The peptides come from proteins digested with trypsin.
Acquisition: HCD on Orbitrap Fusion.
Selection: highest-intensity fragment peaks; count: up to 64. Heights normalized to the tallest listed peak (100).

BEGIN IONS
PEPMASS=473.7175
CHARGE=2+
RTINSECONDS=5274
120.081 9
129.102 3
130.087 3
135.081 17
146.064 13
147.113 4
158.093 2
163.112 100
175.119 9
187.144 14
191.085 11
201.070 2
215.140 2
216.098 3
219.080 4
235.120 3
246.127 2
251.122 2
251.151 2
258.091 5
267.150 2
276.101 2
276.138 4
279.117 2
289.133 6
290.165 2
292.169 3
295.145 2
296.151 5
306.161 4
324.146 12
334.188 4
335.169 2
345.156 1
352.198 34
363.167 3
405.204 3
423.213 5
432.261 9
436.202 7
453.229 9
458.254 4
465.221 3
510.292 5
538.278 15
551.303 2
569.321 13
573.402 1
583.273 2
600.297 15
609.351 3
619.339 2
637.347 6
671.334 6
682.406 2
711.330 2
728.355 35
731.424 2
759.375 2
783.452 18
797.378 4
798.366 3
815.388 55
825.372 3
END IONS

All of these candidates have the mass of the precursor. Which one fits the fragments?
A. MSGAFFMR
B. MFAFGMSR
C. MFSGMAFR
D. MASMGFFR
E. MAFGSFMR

Answer: A
b and y ions matched in the spectrum: 9 for A, 3 for B, 3 for C, 2 for D and 4 for E.

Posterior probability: 0.99
Fragment ions:
y1	175.119
y2	306.161
y3	453.229
y4	600.297
y5	671.334
y6	728.355
y7	815.388
b2	219.080
b3	276.101
y1-NH3	158.093
y2-NH3	289.133
y3-NH3	436.202
y4-NH3	583.273
y6-NH3	711.330
y7-H2O	797.378
y7-NH3	798.366
b2-H2O	201.070
b3-H2O	258.091
a2	191.085
internal-SGA	216.098
internal-SGAF	363.167
Imm-F	120.081